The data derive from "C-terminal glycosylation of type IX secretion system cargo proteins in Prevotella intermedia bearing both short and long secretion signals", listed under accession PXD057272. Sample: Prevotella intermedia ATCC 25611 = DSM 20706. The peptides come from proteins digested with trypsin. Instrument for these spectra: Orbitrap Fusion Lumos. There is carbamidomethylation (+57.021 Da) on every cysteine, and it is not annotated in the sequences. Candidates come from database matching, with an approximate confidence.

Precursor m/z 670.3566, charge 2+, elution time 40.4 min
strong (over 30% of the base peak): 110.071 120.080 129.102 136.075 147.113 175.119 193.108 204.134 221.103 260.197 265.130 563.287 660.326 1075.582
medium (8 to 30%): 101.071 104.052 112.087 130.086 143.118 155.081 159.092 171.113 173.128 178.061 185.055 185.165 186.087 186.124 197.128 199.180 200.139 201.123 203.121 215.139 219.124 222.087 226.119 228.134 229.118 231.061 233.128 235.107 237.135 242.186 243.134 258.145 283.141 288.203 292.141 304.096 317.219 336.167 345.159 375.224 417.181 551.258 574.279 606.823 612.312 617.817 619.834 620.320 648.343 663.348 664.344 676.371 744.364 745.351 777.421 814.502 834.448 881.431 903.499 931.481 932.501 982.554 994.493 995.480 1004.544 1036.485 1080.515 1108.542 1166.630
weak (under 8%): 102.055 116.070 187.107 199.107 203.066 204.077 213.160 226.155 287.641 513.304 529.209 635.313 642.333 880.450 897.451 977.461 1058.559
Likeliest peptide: [Delta:H(2)C(2)]-THATNILGMDIK
Probability correct: 55%
Identified fragments: y1 (147.113), y2 (260.197), y3 (375.224), y5 (563.287), y6 (676.371), y8 (903.499), y9 (1004.544), y10 (1075.582), y11++ (606.823), b2 (265.130), b3 (336.167), b5 (551.258), b6 (664.344), b7 (777.421), b8 (834.448), b10 (1080.515), y1-H2O (129.102), y1-NH3 (130.086), y2-H2O (242.186), y10-NH3 (1058.559), a2 (237.135), internal-GMD (304.096), internal-LGMD (417.181), immonium M (104.052), immonium H (110.071)